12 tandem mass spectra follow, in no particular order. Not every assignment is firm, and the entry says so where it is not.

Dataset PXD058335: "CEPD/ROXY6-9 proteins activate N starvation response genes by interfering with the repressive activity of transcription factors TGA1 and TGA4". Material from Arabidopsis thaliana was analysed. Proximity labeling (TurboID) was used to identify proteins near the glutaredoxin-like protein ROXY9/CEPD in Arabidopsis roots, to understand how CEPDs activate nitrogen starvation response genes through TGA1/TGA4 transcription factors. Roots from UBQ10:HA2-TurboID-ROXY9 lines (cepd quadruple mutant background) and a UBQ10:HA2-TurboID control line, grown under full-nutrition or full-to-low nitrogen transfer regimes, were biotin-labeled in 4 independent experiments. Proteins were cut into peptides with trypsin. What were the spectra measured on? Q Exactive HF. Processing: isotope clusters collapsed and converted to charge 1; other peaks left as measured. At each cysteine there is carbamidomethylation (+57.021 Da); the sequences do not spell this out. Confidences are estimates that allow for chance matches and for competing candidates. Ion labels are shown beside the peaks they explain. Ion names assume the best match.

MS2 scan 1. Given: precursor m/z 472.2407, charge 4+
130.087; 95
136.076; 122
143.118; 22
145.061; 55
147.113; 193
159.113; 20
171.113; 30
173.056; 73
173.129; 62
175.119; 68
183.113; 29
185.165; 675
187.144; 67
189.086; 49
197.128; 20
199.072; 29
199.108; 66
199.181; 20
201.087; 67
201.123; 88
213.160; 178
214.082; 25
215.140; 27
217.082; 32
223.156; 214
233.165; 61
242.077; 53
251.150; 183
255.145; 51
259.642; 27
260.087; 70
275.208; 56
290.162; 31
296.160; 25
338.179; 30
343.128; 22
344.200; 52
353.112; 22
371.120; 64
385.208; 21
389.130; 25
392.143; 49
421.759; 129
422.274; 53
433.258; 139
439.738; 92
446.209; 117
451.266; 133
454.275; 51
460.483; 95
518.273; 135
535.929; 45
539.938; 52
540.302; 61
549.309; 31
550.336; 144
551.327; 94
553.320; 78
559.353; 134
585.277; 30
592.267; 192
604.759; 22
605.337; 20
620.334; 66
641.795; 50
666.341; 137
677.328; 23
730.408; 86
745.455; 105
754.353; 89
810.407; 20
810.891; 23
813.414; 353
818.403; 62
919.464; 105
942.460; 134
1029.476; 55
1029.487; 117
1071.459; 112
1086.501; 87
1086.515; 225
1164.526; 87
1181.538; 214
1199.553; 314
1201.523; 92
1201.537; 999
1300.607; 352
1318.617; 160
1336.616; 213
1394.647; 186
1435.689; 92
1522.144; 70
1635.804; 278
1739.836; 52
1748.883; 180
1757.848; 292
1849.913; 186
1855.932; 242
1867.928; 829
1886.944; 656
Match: unassigned

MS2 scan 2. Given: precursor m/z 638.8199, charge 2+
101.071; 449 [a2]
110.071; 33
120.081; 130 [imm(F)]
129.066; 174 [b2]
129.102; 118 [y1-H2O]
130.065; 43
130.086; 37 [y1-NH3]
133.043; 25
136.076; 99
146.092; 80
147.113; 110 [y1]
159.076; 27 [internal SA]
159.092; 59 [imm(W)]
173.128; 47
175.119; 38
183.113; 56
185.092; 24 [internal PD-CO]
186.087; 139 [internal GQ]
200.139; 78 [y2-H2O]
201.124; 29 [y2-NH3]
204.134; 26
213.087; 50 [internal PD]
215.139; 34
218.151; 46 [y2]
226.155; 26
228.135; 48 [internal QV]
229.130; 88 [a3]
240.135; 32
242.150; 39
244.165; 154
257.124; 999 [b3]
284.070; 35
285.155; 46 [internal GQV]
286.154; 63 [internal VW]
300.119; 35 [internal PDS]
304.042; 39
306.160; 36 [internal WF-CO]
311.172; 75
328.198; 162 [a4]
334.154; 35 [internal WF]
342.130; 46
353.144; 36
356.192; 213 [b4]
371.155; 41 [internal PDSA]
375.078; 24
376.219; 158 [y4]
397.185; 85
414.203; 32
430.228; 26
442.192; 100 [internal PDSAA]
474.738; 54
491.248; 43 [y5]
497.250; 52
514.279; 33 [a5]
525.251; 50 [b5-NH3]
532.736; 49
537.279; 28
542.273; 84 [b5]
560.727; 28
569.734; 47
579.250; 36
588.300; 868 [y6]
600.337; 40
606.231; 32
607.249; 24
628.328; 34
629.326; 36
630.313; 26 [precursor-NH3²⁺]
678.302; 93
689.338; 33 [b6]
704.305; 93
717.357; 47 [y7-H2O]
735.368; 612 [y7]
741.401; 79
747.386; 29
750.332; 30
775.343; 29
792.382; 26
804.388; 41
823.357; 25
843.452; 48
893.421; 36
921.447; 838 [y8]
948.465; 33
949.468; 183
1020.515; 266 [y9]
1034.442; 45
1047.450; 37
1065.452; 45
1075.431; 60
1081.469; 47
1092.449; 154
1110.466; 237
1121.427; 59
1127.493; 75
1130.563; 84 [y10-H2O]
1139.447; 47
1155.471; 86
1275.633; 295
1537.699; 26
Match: AGQVWFPDSAAK (confidence 99%)

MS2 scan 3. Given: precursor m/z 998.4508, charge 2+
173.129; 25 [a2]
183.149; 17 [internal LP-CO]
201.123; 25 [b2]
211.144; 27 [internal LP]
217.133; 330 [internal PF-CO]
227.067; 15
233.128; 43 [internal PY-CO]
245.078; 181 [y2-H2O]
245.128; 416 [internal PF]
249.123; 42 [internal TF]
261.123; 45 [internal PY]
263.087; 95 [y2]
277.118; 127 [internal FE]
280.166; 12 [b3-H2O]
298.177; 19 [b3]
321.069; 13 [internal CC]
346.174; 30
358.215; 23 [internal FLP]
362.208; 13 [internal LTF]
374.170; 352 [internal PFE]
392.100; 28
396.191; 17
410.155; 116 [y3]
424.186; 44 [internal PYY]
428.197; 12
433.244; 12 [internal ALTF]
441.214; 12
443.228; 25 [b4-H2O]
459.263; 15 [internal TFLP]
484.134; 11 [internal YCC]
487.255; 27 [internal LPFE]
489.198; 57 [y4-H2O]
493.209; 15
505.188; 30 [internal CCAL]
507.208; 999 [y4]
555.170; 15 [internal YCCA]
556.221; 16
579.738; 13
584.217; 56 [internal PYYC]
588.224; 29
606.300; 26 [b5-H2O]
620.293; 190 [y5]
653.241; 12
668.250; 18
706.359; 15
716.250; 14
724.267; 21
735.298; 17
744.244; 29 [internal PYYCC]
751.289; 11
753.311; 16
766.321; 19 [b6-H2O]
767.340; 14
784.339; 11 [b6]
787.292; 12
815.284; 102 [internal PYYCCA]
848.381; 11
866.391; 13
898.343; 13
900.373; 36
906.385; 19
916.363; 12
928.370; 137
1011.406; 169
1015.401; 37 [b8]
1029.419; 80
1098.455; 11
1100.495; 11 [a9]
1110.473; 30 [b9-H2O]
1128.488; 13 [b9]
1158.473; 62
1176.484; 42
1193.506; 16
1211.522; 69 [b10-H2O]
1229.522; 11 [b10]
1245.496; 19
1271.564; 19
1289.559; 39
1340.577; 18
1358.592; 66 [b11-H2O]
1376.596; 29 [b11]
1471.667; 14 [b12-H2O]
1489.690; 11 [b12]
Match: SLPYYCCALTFLPFED (confidence 99%)

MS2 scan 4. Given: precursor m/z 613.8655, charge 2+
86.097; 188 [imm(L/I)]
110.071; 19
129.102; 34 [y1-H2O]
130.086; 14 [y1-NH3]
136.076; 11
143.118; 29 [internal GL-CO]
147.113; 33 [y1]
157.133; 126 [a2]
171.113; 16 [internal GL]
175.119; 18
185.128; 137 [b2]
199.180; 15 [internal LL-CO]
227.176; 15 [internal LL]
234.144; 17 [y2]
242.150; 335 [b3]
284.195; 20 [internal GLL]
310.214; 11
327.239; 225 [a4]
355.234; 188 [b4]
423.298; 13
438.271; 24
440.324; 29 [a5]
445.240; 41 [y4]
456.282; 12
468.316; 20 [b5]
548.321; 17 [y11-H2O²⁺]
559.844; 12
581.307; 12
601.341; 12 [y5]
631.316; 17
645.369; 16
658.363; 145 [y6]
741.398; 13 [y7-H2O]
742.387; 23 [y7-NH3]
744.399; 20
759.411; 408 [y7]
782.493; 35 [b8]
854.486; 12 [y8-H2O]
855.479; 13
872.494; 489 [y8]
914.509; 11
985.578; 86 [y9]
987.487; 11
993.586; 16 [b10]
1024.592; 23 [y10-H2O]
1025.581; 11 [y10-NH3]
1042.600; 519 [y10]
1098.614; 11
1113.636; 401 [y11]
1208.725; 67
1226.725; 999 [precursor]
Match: IAGLLTGRPNSK (confidence 99%)

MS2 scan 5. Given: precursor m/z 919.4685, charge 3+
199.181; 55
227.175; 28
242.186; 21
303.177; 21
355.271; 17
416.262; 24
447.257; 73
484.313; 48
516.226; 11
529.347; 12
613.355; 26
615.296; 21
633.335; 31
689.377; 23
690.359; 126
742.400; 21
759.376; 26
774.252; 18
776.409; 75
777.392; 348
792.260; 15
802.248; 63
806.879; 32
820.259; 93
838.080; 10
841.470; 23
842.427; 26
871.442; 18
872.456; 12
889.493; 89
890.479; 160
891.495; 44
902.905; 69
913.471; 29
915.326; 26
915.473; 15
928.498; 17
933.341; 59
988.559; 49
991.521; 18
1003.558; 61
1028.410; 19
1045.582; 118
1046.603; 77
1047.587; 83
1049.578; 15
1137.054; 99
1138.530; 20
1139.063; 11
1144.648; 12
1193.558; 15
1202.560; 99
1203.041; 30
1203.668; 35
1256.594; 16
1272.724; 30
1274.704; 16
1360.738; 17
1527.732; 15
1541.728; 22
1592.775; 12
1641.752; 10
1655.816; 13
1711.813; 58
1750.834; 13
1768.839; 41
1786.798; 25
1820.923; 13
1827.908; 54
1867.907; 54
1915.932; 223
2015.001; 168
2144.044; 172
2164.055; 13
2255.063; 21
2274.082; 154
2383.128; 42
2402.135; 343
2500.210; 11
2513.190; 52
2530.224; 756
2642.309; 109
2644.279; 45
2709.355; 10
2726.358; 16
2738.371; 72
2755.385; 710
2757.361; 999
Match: not identified

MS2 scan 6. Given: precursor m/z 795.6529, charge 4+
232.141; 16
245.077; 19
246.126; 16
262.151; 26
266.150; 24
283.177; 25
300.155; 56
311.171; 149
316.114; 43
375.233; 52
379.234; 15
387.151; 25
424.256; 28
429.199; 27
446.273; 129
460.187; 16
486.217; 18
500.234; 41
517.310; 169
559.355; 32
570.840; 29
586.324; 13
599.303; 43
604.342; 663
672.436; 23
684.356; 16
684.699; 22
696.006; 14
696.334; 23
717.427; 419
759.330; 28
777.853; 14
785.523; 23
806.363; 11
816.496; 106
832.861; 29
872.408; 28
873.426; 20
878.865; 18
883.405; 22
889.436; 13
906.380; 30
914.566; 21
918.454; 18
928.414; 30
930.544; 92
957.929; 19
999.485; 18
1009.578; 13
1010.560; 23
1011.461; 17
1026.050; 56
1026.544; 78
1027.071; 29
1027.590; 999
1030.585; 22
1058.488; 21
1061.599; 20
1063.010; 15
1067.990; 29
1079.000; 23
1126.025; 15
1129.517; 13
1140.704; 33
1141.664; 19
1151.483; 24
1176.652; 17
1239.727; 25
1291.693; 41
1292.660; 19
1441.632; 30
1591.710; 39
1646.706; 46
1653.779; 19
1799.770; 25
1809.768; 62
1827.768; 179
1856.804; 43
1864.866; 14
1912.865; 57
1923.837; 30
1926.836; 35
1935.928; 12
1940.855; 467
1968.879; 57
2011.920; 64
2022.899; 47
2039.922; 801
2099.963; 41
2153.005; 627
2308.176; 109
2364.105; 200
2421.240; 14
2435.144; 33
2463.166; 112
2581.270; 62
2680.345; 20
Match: unidentified

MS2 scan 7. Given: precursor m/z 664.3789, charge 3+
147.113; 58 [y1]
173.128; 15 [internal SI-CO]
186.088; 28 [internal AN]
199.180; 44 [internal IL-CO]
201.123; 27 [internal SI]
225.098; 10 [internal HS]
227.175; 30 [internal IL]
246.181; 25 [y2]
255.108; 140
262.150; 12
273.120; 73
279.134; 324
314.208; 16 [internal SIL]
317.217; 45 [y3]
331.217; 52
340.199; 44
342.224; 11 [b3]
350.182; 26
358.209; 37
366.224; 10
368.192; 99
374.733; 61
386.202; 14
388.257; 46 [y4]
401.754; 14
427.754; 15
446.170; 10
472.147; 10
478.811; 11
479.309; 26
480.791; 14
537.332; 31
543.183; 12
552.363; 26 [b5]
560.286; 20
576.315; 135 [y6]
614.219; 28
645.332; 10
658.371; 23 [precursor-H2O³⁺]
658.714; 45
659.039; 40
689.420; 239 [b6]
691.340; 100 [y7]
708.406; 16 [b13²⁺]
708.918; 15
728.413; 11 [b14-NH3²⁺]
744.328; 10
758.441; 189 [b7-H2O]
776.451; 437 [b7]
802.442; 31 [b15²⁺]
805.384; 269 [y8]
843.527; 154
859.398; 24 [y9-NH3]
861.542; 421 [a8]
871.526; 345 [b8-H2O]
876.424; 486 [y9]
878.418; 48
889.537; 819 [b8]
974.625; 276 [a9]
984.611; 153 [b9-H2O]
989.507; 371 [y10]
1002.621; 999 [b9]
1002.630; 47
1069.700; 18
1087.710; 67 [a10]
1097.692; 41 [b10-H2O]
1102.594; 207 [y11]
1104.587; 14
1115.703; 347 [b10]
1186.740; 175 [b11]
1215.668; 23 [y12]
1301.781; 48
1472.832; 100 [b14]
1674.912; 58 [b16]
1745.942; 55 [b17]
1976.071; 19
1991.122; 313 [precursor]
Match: GKRPIHSILIANN[+0.9840]GMAAVK (confidence 99%)

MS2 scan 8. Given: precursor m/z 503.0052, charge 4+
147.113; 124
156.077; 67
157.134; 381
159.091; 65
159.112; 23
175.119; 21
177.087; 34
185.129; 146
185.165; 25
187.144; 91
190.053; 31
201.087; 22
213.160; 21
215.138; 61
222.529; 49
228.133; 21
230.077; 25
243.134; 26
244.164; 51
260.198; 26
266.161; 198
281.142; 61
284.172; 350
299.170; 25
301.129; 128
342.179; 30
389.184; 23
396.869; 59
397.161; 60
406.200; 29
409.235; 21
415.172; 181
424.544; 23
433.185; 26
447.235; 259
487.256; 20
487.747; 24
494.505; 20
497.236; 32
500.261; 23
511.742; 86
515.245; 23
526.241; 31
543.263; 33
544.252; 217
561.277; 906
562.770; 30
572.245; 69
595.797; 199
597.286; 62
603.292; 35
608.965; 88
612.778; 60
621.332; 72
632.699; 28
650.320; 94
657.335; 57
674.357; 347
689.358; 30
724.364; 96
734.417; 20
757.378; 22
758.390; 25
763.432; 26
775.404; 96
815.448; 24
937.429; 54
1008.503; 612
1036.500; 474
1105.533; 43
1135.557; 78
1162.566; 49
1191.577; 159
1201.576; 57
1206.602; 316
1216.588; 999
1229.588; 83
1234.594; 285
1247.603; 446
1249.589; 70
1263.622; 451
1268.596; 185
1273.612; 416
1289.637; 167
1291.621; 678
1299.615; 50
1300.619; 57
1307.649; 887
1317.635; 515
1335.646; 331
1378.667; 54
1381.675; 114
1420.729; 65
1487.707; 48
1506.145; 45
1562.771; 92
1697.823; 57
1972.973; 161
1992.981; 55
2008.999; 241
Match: unassigned

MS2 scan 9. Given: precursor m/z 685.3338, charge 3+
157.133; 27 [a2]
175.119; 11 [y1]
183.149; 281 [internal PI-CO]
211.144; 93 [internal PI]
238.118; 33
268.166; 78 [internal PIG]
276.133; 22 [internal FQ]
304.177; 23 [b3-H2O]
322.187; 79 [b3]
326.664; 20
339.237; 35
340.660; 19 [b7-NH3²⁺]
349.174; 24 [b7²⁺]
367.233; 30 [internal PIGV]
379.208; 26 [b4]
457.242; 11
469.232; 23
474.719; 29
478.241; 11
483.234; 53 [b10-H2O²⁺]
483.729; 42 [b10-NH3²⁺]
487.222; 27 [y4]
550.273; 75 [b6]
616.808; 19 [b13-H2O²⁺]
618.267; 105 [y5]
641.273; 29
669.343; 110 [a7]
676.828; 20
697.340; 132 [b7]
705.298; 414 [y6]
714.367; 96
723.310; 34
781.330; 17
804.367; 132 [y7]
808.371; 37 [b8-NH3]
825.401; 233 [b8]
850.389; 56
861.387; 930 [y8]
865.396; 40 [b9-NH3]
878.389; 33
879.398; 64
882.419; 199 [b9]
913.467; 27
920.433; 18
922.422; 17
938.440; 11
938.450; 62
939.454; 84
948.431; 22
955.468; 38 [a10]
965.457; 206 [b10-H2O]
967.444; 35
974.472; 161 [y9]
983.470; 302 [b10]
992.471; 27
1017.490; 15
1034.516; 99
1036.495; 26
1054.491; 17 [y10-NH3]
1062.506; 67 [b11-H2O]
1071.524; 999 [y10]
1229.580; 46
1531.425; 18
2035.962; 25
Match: AIHGGNFQGTPIGVSMD[-18.0106]NTR (confidence 75%) / AIHGGNFQGTPIGVSMDNT[-18.0106]R (confidence 15%)

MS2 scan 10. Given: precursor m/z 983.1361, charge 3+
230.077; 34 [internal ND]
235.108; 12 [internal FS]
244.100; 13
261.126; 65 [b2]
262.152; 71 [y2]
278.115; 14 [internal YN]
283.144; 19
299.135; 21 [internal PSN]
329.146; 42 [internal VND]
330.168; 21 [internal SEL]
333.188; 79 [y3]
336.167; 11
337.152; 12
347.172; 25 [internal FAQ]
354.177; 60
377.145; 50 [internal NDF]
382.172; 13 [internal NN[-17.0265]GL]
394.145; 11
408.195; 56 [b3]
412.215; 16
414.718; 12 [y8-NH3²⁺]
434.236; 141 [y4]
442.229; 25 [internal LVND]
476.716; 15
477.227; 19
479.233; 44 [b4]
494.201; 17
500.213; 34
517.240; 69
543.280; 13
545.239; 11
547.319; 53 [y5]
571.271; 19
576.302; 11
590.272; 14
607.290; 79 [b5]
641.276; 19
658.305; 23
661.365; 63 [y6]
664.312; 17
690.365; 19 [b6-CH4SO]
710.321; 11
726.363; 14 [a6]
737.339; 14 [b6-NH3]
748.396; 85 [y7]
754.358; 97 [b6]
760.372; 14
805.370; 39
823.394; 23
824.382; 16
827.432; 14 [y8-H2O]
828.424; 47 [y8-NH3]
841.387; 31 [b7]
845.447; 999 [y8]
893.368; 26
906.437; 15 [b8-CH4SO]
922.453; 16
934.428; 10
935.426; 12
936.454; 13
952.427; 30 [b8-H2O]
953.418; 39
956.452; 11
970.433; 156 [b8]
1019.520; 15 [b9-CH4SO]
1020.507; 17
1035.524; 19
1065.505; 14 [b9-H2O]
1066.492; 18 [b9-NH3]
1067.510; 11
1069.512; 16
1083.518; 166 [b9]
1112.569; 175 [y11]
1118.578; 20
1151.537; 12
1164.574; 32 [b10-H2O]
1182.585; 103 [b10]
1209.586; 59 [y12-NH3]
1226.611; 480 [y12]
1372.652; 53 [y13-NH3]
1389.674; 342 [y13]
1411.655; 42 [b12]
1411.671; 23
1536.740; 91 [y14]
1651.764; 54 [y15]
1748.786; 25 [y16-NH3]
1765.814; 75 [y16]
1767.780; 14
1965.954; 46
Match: LM[+15.9949]FAQFSELVNDFYNN[-17.0265]GLPSNLTASR (confidence 70%) / another sequence or form (confidence 30%)

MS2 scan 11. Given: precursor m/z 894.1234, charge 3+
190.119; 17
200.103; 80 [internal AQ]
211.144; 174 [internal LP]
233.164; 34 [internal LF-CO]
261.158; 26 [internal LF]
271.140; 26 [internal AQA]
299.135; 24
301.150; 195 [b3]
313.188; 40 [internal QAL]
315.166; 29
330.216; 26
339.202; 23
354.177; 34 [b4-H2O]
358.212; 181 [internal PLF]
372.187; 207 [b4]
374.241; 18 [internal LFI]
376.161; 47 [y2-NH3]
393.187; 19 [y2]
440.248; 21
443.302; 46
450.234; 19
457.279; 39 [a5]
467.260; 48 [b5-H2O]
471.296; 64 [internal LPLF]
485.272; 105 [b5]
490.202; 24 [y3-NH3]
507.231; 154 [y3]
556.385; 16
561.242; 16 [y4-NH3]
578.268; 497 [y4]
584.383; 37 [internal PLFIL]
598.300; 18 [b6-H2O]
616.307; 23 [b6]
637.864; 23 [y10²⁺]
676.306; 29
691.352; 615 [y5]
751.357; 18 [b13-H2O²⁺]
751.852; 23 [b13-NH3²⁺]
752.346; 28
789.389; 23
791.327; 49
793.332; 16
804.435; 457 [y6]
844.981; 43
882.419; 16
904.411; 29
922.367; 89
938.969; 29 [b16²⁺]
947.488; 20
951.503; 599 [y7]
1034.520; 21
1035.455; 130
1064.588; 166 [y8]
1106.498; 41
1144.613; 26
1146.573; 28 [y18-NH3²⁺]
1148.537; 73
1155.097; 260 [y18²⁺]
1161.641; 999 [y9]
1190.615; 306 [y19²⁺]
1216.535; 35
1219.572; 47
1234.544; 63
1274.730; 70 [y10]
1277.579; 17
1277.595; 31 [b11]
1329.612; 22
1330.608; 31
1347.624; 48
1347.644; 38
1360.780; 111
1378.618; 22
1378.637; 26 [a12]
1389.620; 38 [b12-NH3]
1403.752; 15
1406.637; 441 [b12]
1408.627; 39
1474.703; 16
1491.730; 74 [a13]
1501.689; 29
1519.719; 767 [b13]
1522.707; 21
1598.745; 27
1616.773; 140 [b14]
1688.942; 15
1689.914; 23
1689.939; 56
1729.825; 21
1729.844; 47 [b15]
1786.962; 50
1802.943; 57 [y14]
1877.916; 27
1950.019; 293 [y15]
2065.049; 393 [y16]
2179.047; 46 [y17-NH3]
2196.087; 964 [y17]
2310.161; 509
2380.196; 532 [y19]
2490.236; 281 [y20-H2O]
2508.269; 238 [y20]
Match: TAQALMDFNREELPLFILANW[+31.9898]R (confidence 90%)

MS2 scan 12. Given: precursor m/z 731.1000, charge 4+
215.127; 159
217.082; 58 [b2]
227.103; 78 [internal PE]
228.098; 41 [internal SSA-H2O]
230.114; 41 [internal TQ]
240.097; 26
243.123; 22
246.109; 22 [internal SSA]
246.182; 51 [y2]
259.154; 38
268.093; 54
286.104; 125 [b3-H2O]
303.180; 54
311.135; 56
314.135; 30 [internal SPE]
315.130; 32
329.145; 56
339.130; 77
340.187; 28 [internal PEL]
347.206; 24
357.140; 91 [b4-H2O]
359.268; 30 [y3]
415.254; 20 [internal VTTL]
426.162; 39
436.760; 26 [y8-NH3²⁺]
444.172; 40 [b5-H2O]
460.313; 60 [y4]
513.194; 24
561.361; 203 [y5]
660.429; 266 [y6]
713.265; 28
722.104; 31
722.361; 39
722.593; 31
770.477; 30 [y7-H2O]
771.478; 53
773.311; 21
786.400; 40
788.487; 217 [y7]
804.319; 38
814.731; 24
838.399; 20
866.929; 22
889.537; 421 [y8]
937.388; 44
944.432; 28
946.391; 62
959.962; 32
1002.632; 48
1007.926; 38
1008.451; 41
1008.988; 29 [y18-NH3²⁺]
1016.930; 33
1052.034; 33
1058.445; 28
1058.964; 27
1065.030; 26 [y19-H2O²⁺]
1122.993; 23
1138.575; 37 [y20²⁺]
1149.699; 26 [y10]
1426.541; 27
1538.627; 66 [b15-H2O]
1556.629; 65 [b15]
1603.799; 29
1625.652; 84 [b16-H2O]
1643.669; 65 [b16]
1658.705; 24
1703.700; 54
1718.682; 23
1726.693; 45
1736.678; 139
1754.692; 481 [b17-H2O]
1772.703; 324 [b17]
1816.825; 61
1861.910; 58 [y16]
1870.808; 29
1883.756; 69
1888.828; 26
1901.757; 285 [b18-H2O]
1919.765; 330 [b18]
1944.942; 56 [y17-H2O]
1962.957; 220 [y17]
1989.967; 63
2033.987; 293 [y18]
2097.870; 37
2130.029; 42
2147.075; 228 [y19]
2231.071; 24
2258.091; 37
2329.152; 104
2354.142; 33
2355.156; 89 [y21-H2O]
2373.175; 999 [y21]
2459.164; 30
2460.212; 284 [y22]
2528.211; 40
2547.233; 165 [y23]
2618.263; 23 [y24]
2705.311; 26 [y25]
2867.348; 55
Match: ESSASSPELATEESISEFLTQVTTLVK and a calcium ion in place of two protons (+37.947 Da), position not fixed by the fragments (confidence 90%)